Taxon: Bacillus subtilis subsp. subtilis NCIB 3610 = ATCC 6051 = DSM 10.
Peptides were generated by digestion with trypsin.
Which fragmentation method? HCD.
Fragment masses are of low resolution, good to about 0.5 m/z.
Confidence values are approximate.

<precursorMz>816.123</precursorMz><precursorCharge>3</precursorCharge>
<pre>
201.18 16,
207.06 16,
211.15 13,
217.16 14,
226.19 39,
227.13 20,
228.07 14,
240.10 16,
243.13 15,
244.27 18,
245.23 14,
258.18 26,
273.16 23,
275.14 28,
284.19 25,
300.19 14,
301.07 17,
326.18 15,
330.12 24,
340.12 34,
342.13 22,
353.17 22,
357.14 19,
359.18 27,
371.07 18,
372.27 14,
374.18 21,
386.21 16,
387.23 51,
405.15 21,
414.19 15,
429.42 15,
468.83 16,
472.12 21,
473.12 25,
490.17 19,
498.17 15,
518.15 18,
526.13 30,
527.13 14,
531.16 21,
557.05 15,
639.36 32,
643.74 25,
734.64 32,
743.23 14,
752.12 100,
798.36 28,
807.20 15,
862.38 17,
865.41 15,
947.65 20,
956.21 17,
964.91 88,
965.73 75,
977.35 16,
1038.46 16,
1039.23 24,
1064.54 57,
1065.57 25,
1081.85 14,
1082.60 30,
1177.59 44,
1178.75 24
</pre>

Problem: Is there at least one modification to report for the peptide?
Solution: None.

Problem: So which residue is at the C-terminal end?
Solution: K (lysine).

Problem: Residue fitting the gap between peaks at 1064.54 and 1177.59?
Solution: With a residue mass of 113.08, leucine or isoleucine (L/I) matches the gap of 113.05.

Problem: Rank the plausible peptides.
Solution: {"LGLSFPQNWLLLSDQFNVVKK": 0.99}

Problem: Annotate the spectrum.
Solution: 258.18 is y2-NH3; 275.14 is y2; 284.19 is b3; 353.17 is b4-H2O; 374.18 is y3; 862.38 is y7; 964.91 is y16++; 1038.46 is y17++; 1064.54 is y9; 1065.57 is y9 iso1; 1177.59 is y10; 1178.75 is y10 iso1

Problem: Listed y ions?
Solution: y2, y3, y7, y9, y10, y16 and y17.

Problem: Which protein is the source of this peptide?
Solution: Cortical fragment-lytic enzyme (sleL, P37531), residues 408 to 428 (shared; other genes: 1).

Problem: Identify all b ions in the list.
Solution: b3.